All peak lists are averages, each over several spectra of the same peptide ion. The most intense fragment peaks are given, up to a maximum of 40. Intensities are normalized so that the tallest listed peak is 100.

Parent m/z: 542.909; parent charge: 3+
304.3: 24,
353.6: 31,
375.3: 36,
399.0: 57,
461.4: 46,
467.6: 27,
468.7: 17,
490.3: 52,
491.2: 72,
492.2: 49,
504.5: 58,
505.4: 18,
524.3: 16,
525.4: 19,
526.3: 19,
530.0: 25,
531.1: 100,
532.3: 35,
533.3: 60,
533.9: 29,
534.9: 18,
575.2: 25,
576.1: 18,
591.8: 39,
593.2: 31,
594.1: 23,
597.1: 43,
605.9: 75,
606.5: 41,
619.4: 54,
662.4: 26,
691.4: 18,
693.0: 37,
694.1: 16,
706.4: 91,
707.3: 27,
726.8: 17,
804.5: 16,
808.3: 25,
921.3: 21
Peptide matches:
1) ESTVFEDLSDEAER (prob. 0.99)
Modifications: none | Share of listed intensity explained: 36% | From protein: Lactotransferrin (LTF, P02788) | Location: 230-243 | Protein's organism: Homo sapiens | Order not fixed by the main ion series: E1-V4, F5-E6
Explained peaks:
304.3,y2
375.3,y3
504.5,y4
619.4,y5
706.4,y6
467.6,y8++
605.9,y10++
808.3,b7
461.4,b8++
662.4,b12++
726.8,b13++
505.4,y4 isotope
707.3,y6 isotope

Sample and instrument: Source species: Homo sapiens. Ion dissociation was performed by CID. The fragment scans are low resolution (about ±0.5 m/z).